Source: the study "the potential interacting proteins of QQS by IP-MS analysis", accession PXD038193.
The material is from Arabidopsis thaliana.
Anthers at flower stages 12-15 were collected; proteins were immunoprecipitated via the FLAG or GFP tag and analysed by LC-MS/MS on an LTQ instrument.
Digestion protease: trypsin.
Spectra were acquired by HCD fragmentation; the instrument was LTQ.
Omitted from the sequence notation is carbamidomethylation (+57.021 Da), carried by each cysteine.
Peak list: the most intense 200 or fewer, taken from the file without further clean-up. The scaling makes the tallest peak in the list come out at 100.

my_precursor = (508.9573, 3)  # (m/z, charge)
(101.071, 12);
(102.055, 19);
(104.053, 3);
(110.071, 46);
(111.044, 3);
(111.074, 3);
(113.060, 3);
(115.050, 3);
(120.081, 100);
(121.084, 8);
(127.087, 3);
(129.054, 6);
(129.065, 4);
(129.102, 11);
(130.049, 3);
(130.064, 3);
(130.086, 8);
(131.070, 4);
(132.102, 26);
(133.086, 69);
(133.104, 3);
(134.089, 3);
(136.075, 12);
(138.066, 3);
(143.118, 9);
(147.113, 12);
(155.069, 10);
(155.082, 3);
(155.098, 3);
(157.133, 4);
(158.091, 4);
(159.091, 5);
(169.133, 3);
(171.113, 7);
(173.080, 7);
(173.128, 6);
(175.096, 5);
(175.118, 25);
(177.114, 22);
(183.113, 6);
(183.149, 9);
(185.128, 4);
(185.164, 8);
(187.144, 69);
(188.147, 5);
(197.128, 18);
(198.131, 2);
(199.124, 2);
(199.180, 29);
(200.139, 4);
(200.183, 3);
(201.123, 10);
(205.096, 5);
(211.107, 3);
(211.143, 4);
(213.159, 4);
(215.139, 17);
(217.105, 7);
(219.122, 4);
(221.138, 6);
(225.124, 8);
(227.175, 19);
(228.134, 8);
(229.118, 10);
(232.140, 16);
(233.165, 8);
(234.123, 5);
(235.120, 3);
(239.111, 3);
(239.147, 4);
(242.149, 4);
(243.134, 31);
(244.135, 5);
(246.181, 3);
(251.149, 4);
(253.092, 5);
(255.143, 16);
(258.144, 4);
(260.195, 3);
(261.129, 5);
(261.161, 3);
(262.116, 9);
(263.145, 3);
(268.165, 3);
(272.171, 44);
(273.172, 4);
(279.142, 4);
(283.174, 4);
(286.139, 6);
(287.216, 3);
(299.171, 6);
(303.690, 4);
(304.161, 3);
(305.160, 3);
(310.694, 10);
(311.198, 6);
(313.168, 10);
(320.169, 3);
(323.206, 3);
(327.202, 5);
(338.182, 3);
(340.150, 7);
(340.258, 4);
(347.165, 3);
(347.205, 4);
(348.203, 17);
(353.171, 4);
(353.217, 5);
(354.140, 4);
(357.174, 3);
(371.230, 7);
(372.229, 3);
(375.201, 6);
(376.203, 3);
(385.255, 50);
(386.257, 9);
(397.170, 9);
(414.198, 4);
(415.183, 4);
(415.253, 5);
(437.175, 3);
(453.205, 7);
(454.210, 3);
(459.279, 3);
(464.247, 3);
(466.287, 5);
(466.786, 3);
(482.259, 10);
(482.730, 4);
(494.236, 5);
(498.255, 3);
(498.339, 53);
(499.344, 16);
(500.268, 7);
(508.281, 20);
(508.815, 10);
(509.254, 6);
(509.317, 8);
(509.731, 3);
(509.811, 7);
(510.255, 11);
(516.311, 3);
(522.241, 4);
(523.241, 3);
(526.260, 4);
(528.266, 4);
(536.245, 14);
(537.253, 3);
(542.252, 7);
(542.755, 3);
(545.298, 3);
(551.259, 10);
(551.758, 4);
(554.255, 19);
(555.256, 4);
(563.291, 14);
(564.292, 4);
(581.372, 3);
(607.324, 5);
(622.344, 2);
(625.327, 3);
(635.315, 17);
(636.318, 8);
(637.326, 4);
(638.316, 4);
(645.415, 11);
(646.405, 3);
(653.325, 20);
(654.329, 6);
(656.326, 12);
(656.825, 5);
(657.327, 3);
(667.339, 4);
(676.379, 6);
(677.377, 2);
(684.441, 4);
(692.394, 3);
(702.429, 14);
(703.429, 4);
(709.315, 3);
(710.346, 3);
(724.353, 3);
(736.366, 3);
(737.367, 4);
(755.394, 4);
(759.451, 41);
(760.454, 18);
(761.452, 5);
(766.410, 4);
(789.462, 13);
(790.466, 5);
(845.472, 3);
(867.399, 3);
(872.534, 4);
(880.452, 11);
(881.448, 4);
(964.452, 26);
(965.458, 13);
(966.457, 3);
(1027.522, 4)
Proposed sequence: VTHDTVLGGFLIPR - confident, 99%
Mods: none
Elemental formula: C70H113N19O19
Share of listed intensity explained: 38%
Backbone bonds with an ion: 12 of 13
Protein: Cytochrome P450 89A9 (CYP89A9, Q9SRQ1)
Position in protein: 383-396
Precursor neutral mass: 1523.850 Da
Stretches of unproven order: V1-T2
Ion assignments: 175.12 [y1] | 272.17 [y2] | 385.26 [y3] | 498.34 [y4] | 323.21 [y5(2+)] | 702.43 [y6] | 759.45 [y7] | 872.53 [y8] | 201.12 [b2] | 338.18 [b3] | 453.21 [b4] | 554.26 [b5] | 653.33 [b6] | 766.41 [b7] | 880.45 [b9] | 1027.52 [b10] | 158.09 [y1-NH3] | 255.14 [y2-NH3] | 183.11 [b2-H2O] | 320.17 [b3-H2O] | 536.25 [b5-H2O] | 635.32 [b6-H2O] | 173.13 [a2] | 526.26 [a5] | 625.33 [a6] | 228.13 [LGG internal] | 262.12 [GGF internal] | 327.20 [VLGG internal] | 354.14 [THD internal] | 371.23 [TVLG internal] | 375.20 [LGGF internal] | 110.07 [immonium H] | 120.08 [immonium F] | 111.07 [immonium H 13C] | 121.08 [immonium F 13C] | 273.17 [y2 13C] | 386.26 [y3 13C] | 454.21 [b4 13C] | 499.34 [y4 13C] | 537.25 [b5-H2O 13C] | 555.26 [b5 13C] | 636.32 [b6-H2O 13C] | 637.33 [b6-H2O 13C2] | 654.33 [b6 13C] | 703.43 [y6 13C] | 760.45 [y7 13C] | 761.45 [y7 13C2] | 881.45 [b9 13C]